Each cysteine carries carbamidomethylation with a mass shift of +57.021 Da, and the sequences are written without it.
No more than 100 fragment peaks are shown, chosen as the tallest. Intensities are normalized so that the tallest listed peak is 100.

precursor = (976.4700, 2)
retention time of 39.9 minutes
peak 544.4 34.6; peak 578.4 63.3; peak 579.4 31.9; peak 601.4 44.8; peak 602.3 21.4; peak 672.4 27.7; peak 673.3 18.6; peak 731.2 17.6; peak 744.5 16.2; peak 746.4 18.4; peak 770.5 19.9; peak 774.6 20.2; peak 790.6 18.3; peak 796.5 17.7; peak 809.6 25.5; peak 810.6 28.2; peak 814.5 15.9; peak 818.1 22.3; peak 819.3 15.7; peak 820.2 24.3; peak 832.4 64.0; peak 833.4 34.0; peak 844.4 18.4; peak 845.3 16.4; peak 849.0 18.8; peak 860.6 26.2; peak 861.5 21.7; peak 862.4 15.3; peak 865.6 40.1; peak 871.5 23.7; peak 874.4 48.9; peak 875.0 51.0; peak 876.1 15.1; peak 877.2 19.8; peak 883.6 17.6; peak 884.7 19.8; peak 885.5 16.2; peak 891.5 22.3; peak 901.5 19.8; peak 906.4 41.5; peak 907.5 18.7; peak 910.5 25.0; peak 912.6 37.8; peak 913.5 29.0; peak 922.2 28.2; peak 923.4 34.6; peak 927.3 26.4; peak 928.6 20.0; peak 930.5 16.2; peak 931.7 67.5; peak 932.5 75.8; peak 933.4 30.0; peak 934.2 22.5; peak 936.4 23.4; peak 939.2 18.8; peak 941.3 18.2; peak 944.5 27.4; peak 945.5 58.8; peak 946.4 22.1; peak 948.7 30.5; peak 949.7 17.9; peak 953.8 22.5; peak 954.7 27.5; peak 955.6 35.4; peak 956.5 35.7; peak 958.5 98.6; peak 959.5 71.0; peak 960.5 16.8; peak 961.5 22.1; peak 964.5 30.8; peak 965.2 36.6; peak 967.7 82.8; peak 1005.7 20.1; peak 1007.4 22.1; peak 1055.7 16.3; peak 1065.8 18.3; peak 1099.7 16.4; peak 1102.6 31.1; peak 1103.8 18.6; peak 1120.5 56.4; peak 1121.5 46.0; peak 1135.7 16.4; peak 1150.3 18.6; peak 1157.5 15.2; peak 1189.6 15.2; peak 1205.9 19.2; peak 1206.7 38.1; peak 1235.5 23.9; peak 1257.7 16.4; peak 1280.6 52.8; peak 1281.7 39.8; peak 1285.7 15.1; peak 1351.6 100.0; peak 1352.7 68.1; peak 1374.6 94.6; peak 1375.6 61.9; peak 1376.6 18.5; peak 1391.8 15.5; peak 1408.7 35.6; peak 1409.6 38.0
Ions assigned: 544.4 y(5)+, 601.4 y(6)+, 672.4 y(7)+, 832.4 y(8)+, 945.5 y(9)+, 1206.7 y(11)+, 1374.6 y(13)+, 578.4 b(5)+, 746.4 b(7)+, 906.4 b(8)+, 1120.5 b(10)+, 1280.6 b(11)+, 1351.6 b(12)+, 1408.7 b(13)+, 1102.6 b(10)-H2O+, 967.7 precursor-H2O++, 579.4 b(5)+ isotope, 602.3 y(6)+ isotope, 833.4 y(8)+ isotope, 907.5 b(8)+ isotope, 946.4 y(9)+ isotope, 1121.5 b(10)+ isotope, 1281.7 b(11)+ isotope, 1352.7 b(12)+ isotope, 1375.6 y(13)+ isotope, 1409.6 b(13)+ isotope
Match: VVHELPACTLCAGPLEDA, probability 0.99
PTMs: only the fixed ones
Molecular formula: C83H134N22O28S2
Error: +3.8 ppm
Intensity explained: 39%
Measured neutral mass: 1950.925 Da
Termini: one end was not made by the enzyme
Residues the ladder does not order: V1-L5, P6-A7, P14-A18

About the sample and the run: Sample details: run type: standard; material: synthetic tryptic peptide pool. Which instrument and fragmentation? Orbitrap Fusion ETD and CID. The fragment scans are low resolution (about ±0.5 m/z). Material: synthetic peptides.